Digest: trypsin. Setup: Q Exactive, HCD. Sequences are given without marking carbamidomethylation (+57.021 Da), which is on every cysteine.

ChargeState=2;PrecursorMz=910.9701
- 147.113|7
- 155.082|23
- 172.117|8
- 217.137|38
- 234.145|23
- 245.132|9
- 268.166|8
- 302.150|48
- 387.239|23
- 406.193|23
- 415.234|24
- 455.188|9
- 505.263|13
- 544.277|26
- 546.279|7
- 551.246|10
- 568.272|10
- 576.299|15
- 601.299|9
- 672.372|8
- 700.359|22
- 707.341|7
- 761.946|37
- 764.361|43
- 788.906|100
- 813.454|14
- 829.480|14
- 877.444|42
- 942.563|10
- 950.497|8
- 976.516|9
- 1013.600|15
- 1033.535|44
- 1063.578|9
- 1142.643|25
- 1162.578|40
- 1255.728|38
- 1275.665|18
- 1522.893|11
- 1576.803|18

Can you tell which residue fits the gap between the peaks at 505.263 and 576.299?
The difference is 71.036, which corresponds to alanine (A), residue mass 71.037.

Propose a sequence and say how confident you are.
MIPGFIEGVIGMAVGDSK
Probability: 99%
Next best: none

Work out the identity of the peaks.
- y1, 147.113
- y2, 234.145
- y4, 406.193
- y5, 505.263
- y6, 576.299
- y7, 707.341
- y8, 764.361
- y9, 877.444
- y10, 976.516
- y11, 1033.535
- y12, 1162.578
- y13, 1275.665
- y16, 1576.803
- y16++, 788.906
- b2, 245.132
- b5, 546.279
- a2, 217.137
- internal-PG, 155.082
- internal-IPG, 268.166
- internal-PGF, 302.150
- internal-IPGF, 415.234
- internal-PGFIE, 544.277
- internal-PGFIEG, 601.299